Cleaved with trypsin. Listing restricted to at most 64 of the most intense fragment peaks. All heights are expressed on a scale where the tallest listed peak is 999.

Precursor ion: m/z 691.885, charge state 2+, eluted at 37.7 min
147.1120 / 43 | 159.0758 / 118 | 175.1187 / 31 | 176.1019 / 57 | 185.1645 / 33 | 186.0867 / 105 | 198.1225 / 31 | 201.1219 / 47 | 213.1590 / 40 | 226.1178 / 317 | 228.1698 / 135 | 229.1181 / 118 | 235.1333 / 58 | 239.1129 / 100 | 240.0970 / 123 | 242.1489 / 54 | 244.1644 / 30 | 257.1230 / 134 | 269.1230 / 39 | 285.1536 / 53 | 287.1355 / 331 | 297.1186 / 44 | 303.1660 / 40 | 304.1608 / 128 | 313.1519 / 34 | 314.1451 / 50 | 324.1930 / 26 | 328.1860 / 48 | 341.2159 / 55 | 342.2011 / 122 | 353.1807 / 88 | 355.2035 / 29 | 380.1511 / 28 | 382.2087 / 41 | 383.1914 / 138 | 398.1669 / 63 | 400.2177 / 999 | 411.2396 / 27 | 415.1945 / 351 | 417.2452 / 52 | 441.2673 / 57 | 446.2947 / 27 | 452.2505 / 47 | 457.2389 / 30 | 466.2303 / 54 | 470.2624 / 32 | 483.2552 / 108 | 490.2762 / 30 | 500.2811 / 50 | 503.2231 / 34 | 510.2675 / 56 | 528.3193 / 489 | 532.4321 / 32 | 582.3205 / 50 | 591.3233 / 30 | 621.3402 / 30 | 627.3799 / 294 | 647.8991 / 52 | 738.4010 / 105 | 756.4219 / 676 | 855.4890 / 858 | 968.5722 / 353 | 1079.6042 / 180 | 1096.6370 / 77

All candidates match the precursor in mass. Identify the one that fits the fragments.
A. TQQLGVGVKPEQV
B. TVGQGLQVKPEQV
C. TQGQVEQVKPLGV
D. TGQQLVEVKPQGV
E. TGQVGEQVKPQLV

TGQQLVEVKPQGV, choice D.

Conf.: secure, 99%
Annotated peaks: 303.1660 y3; 400.2177 y4; 528.3193 y5; 627.3799 y6; 756.4219 y7; 855.4890 y8; 968.5722 y9; 1096.6370 y10; 159.0758 b2; 287.1355 b3; 415.1945 b4; 285.1536 y3-H2O; 382.2087 y4-H2O; 383.1914 y4-NH3; 738.4010 y7-H2O; 1079.6042 y10-NH3; 269.1230 b3-H2O; 398.1669 b4-NH3; 510.2675 b5-H2O; 185.1645 internal LV-CO; 186.0867 internal GQ; 198.1225 internal PQ-CO; 201.1219 internal VE-CO; 213.1590 internal LV; 226.1178 internal PQ; 228.1698 internal VK; 229.1181 internal VE; 242.1489 internal QL; 257.1230 internal QQ; 314.1451 internal GQQ; 324.1930 internal LVE-H2O; 328.1860 internal VEV; 341.2159 internal QLV; 342.2011 internal LVE; 441.2673 internal LVEV; 470.2624 internal QLVE